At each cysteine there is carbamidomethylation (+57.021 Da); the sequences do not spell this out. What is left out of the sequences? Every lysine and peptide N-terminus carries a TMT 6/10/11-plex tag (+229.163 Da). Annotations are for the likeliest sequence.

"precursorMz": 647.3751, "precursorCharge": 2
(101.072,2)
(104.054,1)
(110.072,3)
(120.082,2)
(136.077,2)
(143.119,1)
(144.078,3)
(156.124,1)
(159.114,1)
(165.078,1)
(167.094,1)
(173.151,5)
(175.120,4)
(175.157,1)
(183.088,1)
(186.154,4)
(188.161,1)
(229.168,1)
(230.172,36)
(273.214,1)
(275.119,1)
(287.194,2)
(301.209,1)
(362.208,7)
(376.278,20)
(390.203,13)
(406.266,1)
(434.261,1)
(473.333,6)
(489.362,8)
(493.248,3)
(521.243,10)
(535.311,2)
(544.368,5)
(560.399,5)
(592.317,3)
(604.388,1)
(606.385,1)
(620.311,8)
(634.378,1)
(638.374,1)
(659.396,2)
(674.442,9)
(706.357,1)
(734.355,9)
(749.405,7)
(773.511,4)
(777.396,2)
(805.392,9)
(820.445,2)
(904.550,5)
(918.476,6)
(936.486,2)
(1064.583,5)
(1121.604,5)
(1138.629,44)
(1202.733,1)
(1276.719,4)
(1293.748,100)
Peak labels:
m/z 104.05: imm. M
m/z 230.17: cleaved tag
m/z 362.21: a1
m/z 376.28: y1
m/z 390.20: b1
m/z 489.36: y2
m/z 493.25: a2
m/z 521.24: b2
m/z 560.40: y3
m/z 592.32: a3
m/z 620.31: b3
m/z 638.37: precursor-H2O²⁺
m/z 674.44: y4
m/z 706.36: a4
m/z 734.36: b4
m/z 773.51: y5
m/z 777.40: a5
m/z 805.39: b5
m/z 904.55: y6
m/z 918.48: b6
m/z 1293.75: precursor
Assignment: CMVNALK (secure)
Mods: only the fixed ones
Calculated mass: 1292.7350 Da
Precursor mass error: +0.5 ppm
Share of listed intensity explained: 67%
Species: Cupriavidus necator

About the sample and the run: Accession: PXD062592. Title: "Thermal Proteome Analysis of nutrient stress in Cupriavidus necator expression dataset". Sampled organism(s): Cupriavidus necator H16. Recorded for this sample: strain: H16; material: cells. The digesting enzyme was trypsin. MS used: Q Exactive. Where isotope peaks gave a fragment's charge, it was converted to its singly charged m/z.